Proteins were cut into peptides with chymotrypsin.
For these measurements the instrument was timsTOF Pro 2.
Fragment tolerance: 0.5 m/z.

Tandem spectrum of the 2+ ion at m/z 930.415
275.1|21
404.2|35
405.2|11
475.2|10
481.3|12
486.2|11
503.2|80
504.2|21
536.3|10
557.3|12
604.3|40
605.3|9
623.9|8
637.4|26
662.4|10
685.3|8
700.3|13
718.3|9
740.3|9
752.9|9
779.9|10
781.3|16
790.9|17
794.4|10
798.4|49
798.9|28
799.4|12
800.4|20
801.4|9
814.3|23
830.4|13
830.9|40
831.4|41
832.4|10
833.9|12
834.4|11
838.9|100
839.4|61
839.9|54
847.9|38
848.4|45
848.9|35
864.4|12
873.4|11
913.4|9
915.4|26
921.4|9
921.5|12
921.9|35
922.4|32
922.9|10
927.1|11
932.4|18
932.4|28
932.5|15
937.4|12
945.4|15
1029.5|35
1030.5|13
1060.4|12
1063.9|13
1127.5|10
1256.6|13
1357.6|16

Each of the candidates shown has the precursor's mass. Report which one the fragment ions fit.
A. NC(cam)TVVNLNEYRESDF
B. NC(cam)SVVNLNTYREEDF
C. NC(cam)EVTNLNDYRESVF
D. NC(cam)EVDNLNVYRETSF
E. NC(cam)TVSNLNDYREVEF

The answer is C.

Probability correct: 0.99
Annotation:
| m/z | ion |
|---|---|
| 275.1 | b2 |
| 404.2 | b3 |
| 405.2 | b3 isotope |
| 475.2 | a4 |
| 481.3 | y4 |
| 486.2 | b4-NH3 |
| 503.2 | b4 |
| 504.2 | b4 isotope |
| 604.3 | b5 |
| 605.3 | b5 isotope |
| 637.4 | y5 |
| 700.3 | b6-H2O |
| 718.3 | b6 |
| 798.4 | b13 2+ |
| 800.4 | y6 |
| 801.4 | y6 isotope |
| 814.3 | b7-NH3 |
| 831.4 | b7 |
| 832.4 | b7 isotope |
| 847.9 | b14 2+ |
| 873.4 | y14 2+ |
| 915.4 | y7 |
| 921.9 | precursor-H2O 2+ |
| 945.4 | b8 |
| 1029.5 | y8 |
| 1030.5 | y8 isotope |
| 1060.4 | b9 |
| 1256.6 | y10 |
| 1357.6 | y11 |